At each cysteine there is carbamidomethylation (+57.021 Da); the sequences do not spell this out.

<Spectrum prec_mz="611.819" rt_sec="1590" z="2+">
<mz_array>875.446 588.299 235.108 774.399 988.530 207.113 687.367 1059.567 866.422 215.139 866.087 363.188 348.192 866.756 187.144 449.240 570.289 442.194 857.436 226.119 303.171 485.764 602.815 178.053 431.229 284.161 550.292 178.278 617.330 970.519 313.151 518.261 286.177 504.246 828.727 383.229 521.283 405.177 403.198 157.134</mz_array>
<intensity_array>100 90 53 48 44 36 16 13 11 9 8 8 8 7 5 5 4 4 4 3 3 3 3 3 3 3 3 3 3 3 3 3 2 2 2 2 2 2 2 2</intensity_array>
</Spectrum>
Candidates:
* YAITSVPQSEK (very strong)
Elemental formula: C54H87N13O19; Monoisotopic mass: 1221.6241 Da; Intensity explained: 90%; Bonds covered: 7 of 10; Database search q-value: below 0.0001; Source protein: Ubiquitin carboxyl-terminal hydrolase 53 (USP53, Q70EK8); Protein's organism: Homo sapiens; Measured neutral mass: 1221.623 Da; Residues the ladder does not order: P7-Q8, S9-K11
Peak annotations: 875.45 is y8, 588.30 is y5, 235.11 is b2, 774.40 is y7, 988.53 is y9, 207.11 is a2, 687.37 is y6, 1059.57 is y10, 215.14 is IT internal, 363.19 is y3, 348.19 is b3, 187.14 is IT-CO internal, 449.24 is b4, 570.29 is y5-H2O, 442.19 is PQSE internal, 857.44 is y8-H2O, 226.12 is PQ internal, 485.76 is y9-H2O++, 602.82 is precursor-H2O++, 431.23 is b4-H2O, 284.16 is SVP internal, 617.33 is b6-H2O, 970.52 is y9-H2O, 313.15 is PQS internal, 518.26 is b5-H2O, 286.18 is AIT internal, 521.28 is y10-H2O++

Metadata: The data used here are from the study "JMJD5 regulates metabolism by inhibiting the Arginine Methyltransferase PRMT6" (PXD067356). Organisms in this study: Homo sapiens and Mus musculus. Enzyme: trypsin. Fragmentation: HCD; instrument: Orbitrap Fusion Lumos.